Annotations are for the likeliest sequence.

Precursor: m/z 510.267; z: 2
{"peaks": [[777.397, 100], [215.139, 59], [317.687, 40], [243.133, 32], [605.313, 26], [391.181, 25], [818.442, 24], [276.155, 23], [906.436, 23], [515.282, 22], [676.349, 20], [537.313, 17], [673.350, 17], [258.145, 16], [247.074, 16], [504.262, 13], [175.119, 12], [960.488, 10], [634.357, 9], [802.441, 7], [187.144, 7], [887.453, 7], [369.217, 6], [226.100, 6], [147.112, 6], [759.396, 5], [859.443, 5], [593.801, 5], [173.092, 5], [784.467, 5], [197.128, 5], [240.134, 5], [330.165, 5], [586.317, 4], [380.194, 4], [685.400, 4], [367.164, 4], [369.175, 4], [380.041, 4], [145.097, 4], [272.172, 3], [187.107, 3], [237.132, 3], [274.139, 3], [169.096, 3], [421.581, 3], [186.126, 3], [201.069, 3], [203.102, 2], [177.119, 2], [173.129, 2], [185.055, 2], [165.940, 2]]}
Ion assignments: int. TA-CO = 145.097, y1 = 147.112, int. TA = 173.092, a2 = 215.139, b2 = 243.133, y2-H2O = 258.145, int. TAT = 274.139, y2 = 276.155, y6-NH3²⁺ = 330.165, y7-H2O²⁺ = 380.194, y3 = 391.181, y4 = 504.262, y5 = 605.313, y6 = 676.349, y7 = 777.397, y8 = 906.436
Call: LETATIDEK (99%)
Modifications: none
Monoisotopic mass: 1018.5183 Da
Measured neutral mass: 1018.519 Da
Stretches of unproven order: none

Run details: Sample organism: Arabidopsis thaliana. Digestion was done with trypsin.